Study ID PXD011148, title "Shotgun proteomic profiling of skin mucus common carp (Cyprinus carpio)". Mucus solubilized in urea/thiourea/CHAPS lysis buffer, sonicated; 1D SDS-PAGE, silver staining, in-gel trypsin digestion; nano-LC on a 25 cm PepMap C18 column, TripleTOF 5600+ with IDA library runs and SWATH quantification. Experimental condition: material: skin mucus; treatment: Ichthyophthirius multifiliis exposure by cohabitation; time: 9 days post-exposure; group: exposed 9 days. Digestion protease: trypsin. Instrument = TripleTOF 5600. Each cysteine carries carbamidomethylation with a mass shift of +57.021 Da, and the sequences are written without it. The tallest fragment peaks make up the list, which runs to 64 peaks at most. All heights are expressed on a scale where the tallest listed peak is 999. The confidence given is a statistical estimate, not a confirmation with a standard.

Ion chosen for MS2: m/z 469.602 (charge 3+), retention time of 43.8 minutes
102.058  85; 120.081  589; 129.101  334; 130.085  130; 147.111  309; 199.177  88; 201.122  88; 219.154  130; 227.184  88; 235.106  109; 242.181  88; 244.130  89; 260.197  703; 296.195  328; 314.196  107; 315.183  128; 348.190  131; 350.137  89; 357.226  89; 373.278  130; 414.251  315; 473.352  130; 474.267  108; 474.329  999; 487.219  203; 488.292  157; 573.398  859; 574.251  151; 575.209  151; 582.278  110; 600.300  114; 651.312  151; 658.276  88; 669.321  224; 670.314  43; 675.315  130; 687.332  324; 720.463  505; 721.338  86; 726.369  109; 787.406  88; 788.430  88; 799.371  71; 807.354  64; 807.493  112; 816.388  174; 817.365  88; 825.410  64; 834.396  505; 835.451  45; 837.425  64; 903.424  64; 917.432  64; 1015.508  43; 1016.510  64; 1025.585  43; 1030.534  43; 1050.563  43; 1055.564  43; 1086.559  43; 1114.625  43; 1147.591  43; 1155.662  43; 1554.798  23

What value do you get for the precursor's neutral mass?
1405.784 Da [(m/z − 1.00728) × 3].

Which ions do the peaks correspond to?
120.08 -> Imm-F, 129.10 -> y(1)-18, 130.09 -> y(1)-17, 147.11 -> y(1), 201.12 -> int VT, 235.11 -> int SF, 244.13 -> int KD, 260.20 -> y(2), 348.19 -> int FVT, 373.28 -> y(3), 474.33 -> y(4), 573.40 -> y(5), 582.28 -> b(5)-18, 600.30 -> b(5), 669.32 -> b(6)-18, 670.31 -> b(6)-17, 687.33 -> b(6), 720.46 -> y(6), 807.49 -> y(7), 816.39 -> b(7)-18, 817.37 -> b(7)-17, 834.40 -> b(7), 1016.51 -> b(9)-18, 1050.56 -> y(9), 1147.59 -> b(10)

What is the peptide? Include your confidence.
IKDQDSFVTILK (99%)

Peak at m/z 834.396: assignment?
m/z 834.396 is identified as b(7), representing the first 7 residues (IKDQDSF), charge 1+.